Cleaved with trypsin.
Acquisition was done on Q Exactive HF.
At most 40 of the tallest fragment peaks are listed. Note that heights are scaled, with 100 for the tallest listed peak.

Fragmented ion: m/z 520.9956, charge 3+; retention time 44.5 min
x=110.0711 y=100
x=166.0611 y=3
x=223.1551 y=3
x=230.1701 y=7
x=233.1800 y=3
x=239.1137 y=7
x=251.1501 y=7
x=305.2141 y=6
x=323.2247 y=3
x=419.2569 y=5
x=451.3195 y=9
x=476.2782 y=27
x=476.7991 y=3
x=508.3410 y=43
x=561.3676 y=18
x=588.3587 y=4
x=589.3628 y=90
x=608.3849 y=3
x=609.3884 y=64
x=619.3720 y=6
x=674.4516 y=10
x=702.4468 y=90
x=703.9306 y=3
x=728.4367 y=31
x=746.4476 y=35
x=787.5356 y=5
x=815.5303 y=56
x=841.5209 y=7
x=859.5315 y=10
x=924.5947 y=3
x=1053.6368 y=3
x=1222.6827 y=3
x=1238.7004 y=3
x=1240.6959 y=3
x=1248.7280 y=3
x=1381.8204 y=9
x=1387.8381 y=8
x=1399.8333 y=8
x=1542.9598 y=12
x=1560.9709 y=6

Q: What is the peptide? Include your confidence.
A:
1) [TMTpro]-NGLILHTGK[TMTpro] (confidence 0.99)

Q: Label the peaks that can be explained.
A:
imm(H)	110.0711
b3	589.3628
b4	702.4468
y3	609.3884
b5	815.5303
y2	508.3410
y4	746.4476
y4-H2O	728.4367
b2	476.2782
a3	561.3676
a4	674.4516
y5	859.5315
y1	451.3195
LH internal	251.1501
y5-H2O	841.5209
HT internal	239.1137
p	1560.9709
cleaved tag	305.2141
a5	787.5356
b1	419.2569
b6++	476.7991
LH-CO internal	223.1551
b7	1053.6368

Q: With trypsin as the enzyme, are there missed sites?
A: Count: 0.

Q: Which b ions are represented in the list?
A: b1, b2, b3, b4, b5, b6 and b7.

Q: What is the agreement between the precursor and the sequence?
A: A theoretical m/z of 520.9954 puts the error at +0.3 ppm.